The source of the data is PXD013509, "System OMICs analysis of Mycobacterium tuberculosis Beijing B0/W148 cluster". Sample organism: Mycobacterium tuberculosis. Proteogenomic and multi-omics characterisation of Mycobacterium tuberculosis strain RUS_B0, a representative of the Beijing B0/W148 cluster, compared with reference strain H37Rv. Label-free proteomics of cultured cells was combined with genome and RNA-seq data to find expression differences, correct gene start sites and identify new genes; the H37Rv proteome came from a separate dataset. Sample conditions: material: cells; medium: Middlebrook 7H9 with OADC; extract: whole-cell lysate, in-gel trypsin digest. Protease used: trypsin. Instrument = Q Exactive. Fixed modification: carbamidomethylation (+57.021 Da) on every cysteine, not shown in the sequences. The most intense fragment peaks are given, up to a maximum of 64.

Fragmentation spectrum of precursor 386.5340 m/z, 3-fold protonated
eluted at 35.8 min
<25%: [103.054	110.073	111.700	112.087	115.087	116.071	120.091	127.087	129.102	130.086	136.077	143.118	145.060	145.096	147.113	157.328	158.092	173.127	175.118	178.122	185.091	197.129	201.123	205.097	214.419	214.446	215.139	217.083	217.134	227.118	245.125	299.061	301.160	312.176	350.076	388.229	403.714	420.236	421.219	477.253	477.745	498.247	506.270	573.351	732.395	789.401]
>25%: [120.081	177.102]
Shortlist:
* GFFGSRPFSR, high, 90%
Molecular formula: C54H76N16O13
Precursor error: +2.1 ppm
Intensity explained: 67%
Cleavages seen: 4 of 9
Neutral mass: 1156.580 Da
Peak labels:
imm(F)	120.081
a2	177.102
y1	175.118
y4	506.270
y8++	477.253
y7-NH3	789.401
b2	205.097
y7++	403.714
y1-NH3	158.092
y2-NH3	245.125
imm(R-NH3)	112.087
int(GS)	145.060
int(GSR)	301.160